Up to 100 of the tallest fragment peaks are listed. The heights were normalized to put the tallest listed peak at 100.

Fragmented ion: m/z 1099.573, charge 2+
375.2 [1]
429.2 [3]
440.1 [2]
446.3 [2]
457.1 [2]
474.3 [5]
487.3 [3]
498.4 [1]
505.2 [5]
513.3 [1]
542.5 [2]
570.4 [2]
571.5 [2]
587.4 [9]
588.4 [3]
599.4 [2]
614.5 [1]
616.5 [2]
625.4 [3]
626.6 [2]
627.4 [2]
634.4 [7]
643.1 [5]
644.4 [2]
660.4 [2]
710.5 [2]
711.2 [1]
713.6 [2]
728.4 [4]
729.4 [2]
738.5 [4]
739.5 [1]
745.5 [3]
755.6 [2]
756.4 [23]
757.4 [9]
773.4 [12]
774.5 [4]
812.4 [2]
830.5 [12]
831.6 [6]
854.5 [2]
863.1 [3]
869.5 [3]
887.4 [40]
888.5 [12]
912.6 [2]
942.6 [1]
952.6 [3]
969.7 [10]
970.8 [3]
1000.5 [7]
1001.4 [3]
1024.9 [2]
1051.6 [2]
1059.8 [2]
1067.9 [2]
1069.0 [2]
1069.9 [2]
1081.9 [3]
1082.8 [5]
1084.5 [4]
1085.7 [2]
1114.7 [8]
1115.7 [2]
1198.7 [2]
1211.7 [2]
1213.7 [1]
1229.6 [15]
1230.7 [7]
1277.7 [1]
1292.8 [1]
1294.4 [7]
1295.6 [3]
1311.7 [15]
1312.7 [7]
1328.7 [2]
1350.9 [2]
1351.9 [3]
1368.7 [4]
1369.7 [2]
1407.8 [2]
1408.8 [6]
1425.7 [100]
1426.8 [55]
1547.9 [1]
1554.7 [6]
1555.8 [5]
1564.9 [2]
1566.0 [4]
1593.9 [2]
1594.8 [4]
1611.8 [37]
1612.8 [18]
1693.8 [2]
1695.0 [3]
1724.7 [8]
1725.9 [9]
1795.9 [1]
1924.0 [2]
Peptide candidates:
1. IFNVLGEPVDNLGPVETEQK (0.99)
Mods: none
Peak assignments: 505.2 is y4+, 634.4 is y5+, 830.5 is y7+, 887.4 is y8+, 1000.5 is y9+, 1114.7 is y10+, 1229.6 is y11+, 1328.7 is y12+, 1425.7 is y13+, 1554.7 is y14+, 1611.8 is y15+, 1724.7 is y16+, 863.1 is y16++, 474.3 is b4+, 587.4 is b5+, 773.4 is b7+, 1084.5 is b10+, 1198.7 is b11+, 1311.7 is b12+, 1368.7 is b13+, 1564.9 is b15+, 1924.0 is b18+, 487.3 is y4-H2O+, 869.5 is y8-H2O+, 1407.8 is y13-H2O+, 1408.8 is y13-NH3+, 1594.8 is y15-NH3+, 627.4 is b6-NH3+, 756.4 is b7-NH3+, 952.6 is b9-NH3+, 446.3 is a4+, 745.5 is a7+, 969.7 is b9+ or y18++, 588.4 is b5+ iso1, 757.4 is b7-NH3+ iso1, 774.5 is b7+ iso1, 831.6 is y7+ iso1, 888.5 is y8+ iso1, 1001.4 is y9+ iso1, 1085.7 is b10+ iso1, 1115.7 is y10+ iso1, 1230.7 is y11+ iso1, 1312.7 is b12+ iso1, 1369.7 is b13+ iso1, 1426.8 is y13+ iso1, 1555.8 is y14+ iso1, 1612.8 is y15+ iso1, 1725.9 is y16+ iso1

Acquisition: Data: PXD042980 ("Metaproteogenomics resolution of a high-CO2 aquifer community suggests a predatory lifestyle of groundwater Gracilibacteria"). Digestion enzyme: trypsin. Fragmentation was carried out by CID, with LTQ Orbitrap Elite as the instrument. Fragment tolerance: 0.5 m/z.